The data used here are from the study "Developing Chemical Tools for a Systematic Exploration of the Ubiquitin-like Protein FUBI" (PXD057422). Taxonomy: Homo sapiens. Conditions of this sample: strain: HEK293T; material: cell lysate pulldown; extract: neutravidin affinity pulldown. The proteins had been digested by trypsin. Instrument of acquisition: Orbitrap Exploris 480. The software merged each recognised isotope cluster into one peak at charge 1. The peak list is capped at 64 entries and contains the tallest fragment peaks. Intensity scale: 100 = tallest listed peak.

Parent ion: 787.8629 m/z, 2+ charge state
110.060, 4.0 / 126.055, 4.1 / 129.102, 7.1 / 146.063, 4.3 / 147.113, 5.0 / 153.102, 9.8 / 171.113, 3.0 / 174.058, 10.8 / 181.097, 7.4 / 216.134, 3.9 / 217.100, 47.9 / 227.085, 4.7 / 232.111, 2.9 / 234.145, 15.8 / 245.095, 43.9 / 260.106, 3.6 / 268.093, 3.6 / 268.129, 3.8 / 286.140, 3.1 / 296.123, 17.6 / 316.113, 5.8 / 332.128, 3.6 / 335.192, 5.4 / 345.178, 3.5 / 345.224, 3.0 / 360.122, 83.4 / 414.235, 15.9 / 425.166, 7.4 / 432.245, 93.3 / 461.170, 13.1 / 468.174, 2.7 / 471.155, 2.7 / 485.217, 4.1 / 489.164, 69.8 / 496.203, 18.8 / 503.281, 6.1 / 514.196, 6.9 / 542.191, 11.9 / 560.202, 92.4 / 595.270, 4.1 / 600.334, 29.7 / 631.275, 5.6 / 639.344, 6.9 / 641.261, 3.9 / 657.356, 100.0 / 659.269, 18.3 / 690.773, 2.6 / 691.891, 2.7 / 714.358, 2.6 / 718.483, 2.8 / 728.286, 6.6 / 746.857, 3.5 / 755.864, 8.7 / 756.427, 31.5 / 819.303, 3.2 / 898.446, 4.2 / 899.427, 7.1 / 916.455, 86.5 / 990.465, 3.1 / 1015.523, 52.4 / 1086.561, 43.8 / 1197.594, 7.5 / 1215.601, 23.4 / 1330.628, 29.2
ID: [+26.0157]-M[+15.9949]ADEAVC[+57.0215]VGPAPTSK [strong, 90%]
PTMs: an acetaldehyde adduct on the N-terminus, oxidation on M1 and carbamidomethylation on C7
Monoisotopic mass: 1573.7116 Da
Mass error: -0.2 ppm
Explained intensity: 94%
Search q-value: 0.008
From protein: Propionyl-CoA carboxylase alpha chain, mitochondrial (PCCA, P05165)
Residues: 105-119
Taxon: Homo sapiens
Neutral mass: 1573.711 Da
Stretches of unproven order: none
What each peak is:
657.356  y7+
432.245  y4+
560.202  b5+
916.455  y9+
360.122  b3+
489.164  b4+
1015.523  y10+
217.100  a2+
245.095  b2+
1086.561  y11+
756.427  y8+
600.334  y6+
1330.628  y13+
1215.601  y12+
496.203  b5-CH4SO+
659.269  b6+
296.123  b3-CH4SO+
414.235  y4-H2O+
234.145  y2+
461.170  a4+
542.191  b5-H2O+
174.058  b1+
755.864  precursor-CH4SO++
1197.594  y12-H2O+
425.166  b4-CH4SO+
181.097  b2-CH4SO+
129.102  y1-H2O+
899.427  y9-NH3+
639.344  y7-H2O+
503.281  y5+
316.113  ADE internal
631.275  a6+
335.192  y3+
147.113  y1+
227.085  b2-H2O+
146.063  a1+
898.446  y9-H2O+
595.270  b6-CH4SO+
641.261  b6-H2O+
216.134  y2-H2O+
268.129  PTS-H2O internal
260.106  VC[+57.0215] internal
332.128  a3+
819.303  b7+
286.140  PTS internal
171.113  AV internal
232.111  VC[+57.0215]-CO internal
471.155  b4-H2O+